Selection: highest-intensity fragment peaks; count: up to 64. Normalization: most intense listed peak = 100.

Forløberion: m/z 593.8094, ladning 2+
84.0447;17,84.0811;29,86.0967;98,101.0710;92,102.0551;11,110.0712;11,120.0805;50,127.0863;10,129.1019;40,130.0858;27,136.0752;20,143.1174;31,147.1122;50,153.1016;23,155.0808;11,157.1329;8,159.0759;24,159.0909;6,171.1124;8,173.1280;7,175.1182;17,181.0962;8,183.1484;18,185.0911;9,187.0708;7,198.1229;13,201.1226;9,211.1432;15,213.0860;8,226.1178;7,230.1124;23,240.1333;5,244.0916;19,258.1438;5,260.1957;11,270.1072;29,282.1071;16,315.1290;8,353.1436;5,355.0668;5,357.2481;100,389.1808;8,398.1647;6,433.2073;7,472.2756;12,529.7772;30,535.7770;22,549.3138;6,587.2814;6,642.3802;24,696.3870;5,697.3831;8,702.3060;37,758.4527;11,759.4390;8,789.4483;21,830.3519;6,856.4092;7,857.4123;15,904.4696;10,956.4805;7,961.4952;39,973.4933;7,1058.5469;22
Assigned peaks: 147.1122 [y1], 260.1957 [y2], 357.2481 [y3], 472.2756 [y4], 642.3802 [y6], 789.4483 [y7], 904.4696 [y8], 961.4952 [y9], 1058.5469 [y10], 529.7772 [y10++], 226.1178 [b2], 398.1647 [b4], 129.1019 [y1-H2O], 130.0858 [y1-NH3], 101.0710 [a1], 198.1229 [a2], 127.0863 [internal-PG-CO], 143.1174 [internal-GL-CO], 155.0808 [internal-PG], 171.1124 [internal-GL], 183.1484 [internal-PL-CO], 185.0911 [internal-DP-CO], 211.1432 [internal-PL], 213.0860 [internal-DP], 270.1072 [internal-PGD], 433.2073 [internal-DFGL], 587.2814 [internal-PGDFGL], 84.0811 [immonium K-NH3], 86.0967 [immonium L/I], 120.0805 [immonium F]
ID: (cam)-APGDFGLDPLK (fairly confident, 85%)
Elemental formula: C54H83N13O17
Backbone bonds with an ion: 9 of 10
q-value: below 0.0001
Residues the ladder does not order: G6-L7

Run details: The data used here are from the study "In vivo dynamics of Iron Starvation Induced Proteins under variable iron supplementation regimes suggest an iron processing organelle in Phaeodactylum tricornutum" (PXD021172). Sample organism: Phaeodactylum tricornutum. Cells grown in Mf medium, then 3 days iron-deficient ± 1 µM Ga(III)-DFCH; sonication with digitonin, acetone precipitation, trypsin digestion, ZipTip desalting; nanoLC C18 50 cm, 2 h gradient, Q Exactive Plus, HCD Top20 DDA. Recorded for this sample: material: cells. Enzyme: trypsin. The mass spectrometer was Q Exactive Plus.